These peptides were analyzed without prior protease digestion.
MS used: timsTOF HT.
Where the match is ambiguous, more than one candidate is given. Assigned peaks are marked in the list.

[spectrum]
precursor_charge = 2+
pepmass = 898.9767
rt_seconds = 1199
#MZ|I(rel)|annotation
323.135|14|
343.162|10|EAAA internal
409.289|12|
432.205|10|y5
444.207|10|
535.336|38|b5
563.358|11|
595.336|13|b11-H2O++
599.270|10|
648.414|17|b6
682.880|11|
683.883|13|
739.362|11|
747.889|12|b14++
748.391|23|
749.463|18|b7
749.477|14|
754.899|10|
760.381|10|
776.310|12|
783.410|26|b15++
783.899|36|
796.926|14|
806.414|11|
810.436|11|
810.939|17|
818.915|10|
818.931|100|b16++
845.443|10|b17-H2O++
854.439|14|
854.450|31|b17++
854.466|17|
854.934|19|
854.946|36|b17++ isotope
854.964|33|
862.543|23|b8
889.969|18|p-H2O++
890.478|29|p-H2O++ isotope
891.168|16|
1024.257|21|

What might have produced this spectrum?
VHKAVLTIDETGTEAAAA (confidence 99%)

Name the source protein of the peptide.
Alpha-1-antitrypsin 1-2 (Serpina1b, P22599), residues 352 to 369; number of other genes with the same peptide: 2.

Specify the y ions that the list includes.
y5.